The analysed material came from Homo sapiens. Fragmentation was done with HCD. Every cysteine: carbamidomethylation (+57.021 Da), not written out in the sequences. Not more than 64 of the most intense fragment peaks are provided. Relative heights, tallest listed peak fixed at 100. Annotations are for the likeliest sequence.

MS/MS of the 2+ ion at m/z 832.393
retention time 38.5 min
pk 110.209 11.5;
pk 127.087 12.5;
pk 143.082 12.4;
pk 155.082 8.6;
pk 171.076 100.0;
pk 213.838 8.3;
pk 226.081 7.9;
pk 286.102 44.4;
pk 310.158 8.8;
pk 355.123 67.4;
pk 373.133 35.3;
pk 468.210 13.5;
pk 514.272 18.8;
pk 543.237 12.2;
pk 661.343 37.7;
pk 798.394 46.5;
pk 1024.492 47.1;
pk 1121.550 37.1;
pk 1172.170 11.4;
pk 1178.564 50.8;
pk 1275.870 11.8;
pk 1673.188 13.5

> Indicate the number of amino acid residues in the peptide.
15 residues in total.

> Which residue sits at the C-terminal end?
R (arginine).

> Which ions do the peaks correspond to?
{"y5": 514.272, "y6 +F": 661.343, "y7 +H": 798.394, "y9 +PE": 1024.492, "y10 +P": 1121.550, "y11 +G": 1178.564, "b1 +[Acetyl]-Q": 171.076, "b2 +D": 286.102, "b3 +S": 373.133, "b5 +LG": 543.237, "b3-H2O": 355.123, "b4-H2O": 468.210, "a1": 143.082, "internal-GP-CO": 127.087, "internal-GP": 155.082}

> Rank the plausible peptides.
[Acetyl]-QDSLGPPEHFQGGPR, almost certain, 99%

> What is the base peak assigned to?
m/z 171.076 is assigned as b1, that is, the first residue (Q), charge 1+.

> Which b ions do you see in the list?
b1, b2, b3 and b5.

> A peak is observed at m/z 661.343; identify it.
It is y6 at m/z 661.343: the last 6 residues (FQGGPR), charge 1+.

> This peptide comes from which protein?
Nesprin-4 (SYNE4, Q8N205), residues 52 to 66.